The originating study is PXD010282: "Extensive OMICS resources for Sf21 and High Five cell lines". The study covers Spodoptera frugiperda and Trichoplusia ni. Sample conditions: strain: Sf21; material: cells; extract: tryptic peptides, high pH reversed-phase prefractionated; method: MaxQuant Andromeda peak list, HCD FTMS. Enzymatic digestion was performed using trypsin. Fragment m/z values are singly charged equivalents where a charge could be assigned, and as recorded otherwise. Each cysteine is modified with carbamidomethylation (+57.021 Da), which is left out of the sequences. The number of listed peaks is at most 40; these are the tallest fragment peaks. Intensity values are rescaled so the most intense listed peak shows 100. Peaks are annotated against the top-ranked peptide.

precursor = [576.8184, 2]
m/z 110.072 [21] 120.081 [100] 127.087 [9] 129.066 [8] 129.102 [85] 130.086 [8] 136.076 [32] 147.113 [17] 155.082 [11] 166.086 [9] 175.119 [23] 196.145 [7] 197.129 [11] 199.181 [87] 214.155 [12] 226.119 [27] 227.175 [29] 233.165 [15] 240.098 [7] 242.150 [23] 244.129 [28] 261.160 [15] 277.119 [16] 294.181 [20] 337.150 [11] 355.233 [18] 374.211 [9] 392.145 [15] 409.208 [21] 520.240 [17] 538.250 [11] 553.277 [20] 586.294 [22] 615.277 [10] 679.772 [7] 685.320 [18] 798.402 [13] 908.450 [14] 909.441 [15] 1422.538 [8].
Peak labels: y1 at 166.086 | y2 at 294.181 | y3 at 409.208 | y4 at 538.250 | y5 at 685.320 | y6 at 798.402 | b2 at 227.175 | b3 at 355.233 | y4-H2O at 520.240 | y7-H2O at 908.450 | y7-NH3 at 909.441 | a2 at 199.181 | LQ-CO internal at 214.155 | LF-CO internal at 233.165 | LQ internal at 242.150 | DK internal at 244.129 | LF internal at 261.160 | FE internal at 277.119 | FED internal at 392.145 | F immonium at 120.081
First choice: LLQLFEDKF
P(correct): 0.99
Modifications: none; Chemical formula: C56H85N11O15; Calculated monoisotopic mass: 1151.6227 Da; Bond coverage: 7 of 8; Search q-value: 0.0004; Neutral mass: 1151.622 Da